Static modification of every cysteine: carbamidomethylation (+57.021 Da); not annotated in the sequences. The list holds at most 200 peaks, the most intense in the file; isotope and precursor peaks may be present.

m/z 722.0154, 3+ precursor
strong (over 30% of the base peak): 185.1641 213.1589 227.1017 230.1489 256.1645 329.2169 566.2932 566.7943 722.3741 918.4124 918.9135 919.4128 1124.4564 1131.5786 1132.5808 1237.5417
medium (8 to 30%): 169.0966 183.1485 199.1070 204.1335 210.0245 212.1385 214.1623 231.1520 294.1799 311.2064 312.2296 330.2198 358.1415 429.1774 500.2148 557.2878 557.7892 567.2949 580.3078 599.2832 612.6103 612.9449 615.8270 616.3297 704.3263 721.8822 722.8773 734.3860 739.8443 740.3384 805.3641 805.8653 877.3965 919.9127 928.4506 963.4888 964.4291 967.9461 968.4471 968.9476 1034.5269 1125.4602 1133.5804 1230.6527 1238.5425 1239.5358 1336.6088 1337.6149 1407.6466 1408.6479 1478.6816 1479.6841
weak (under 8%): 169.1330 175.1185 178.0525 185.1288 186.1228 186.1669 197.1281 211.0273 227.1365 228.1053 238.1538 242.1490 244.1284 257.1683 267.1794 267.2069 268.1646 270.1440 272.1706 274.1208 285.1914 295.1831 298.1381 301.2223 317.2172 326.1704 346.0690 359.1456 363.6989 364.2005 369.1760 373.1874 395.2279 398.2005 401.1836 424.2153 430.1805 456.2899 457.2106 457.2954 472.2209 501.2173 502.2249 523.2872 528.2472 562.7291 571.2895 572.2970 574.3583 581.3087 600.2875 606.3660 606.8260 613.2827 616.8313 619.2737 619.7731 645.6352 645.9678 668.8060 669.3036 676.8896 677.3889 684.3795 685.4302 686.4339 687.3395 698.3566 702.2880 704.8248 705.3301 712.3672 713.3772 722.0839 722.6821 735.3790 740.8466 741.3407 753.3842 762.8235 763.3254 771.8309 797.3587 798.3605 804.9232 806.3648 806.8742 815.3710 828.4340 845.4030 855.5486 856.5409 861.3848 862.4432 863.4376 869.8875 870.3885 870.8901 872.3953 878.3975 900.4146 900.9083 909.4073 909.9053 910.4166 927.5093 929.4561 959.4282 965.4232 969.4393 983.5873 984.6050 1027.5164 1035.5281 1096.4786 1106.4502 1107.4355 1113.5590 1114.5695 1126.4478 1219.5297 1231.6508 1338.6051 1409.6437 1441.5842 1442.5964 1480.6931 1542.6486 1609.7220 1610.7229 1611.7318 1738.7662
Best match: TKVPEMAAVLCSHCGQTFK (near certain, 99%)
Mass error: -1.4 ppm; Protein match: Zinc finger and SCAN domain-containing protein 10 (Zscan10, Q3URR7); Residues: 470-488; Precursor neutral mass: 2163.024 Da; Order not shown by the fragments: T1-K2, F18-K19
Marked peaks:
169.1330 → int VP-CO
185.1641 → int VL-CO
186.1669 → int VL-CO 13C
197.1281 → int VP
199.1070 → int PE-CO
212.1385 → b2-H2O
213.1589 → int VL
214.1623 → int VL 13C
227.1017 → int PE
228.1053 → int PE 13C
230.1489 → b2
231.1520 → b2 13C
242.1490 → int AAV
274.1208 → int LC
294.1799 → y2
295.1831 → y2 13C
301.2223 → a3
311.2064 → b3-H2O
326.1704 → int VPE
329.2169 → b3
330.2198 → b3 13C
358.1415 → int PEM
359.1456 → int PEM 13C
373.1874 → int VLC
395.2279 → y3
429.1774 → int PEMA
430.1805 → int PEMA 13C
457.2106 → int VPEM
500.2148 → int PEMAA
501.2173 → int PEMAA 13C
502.2249 → int PEMAA 13C2
523.2872 → y4
562.7291 → y9 2+
580.3078 → y5
581.3087 → y5 13C
599.2832 → int PEMAAV
600.2875 → int PEMAAV 13C
612.6103 → y16 3+
612.9449 → y16 3+ 13C
613.2827 → y16 3+ 13C2
619.2737 → y10 2+
619.7731 → y10 2+ 13C
645.6352 → y17 3+
645.9678 → y17 3+ 13C
668.8060 → y11 2+
669.3036 → y11 2+ 13C
704.3263 → y12 2+
704.8248 → y12 2+ 13C
705.3301 → y12 2+ 13C2
739.8443 → y13 2+
740.3384 → y6
741.3407 → y6 13C
805.3641 → y14 2+
805.8653 → y14 2+ 13C
806.3648 → y14 2+ 13C2
806.8742 → y14 2+ 13C3
869.8875 → y15 2+
870.3885 → y15 2+ 13C
870.8901 → y15 2+ 13C2
877.3965 → y7
878.3975 → y7 13C
909.4073 → y16-H2O 2+
909.9053 → y16-H2O 2+ 13C
910.4166 → y16-H2O 2+ 13C2
918.4124 → y16 2+
918.9135 → y16 2+ 13C
919.4128 → y16 2+ 13C2
919.9127 → y16 2+ 13C3
959.4282 → y17-NH3 2+
964.4291 → y8
965.4232 → y8 13C
967.9461 → y17 2+
968.4471 → y17 2+ 13C
968.9476 → y17 2+ 13C2
969.4393 → y17 2+ 13C3
1106.4502 → y9-H2O
1107.4355 → y9-NH3
1124.4564 → y9
1125.4602 → y9 13C
1126.4478 → y9 13C2
1219.5297 → y10-H2O
1237.5417 → y10
1238.5425 → y10 13C
1239.5358 → y10 13C2
1336.6088 → y11
1337.6149 → y11 13C
1338.6051 → y11 13C2
1407.6466 → y12
1408.6479 → y12 13C
1409.6437 → y12 13C2
1478.6816 → y13
1479.6841 → y13 13C
1480.6931 → y13 13C2
1609.7220 → y14
1610.7229 → y14 13C
1611.7318 → y14 13C2
1738.7662 → y15

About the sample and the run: The analysed material came from Mus musculus. The data come from Q Exactive Plus.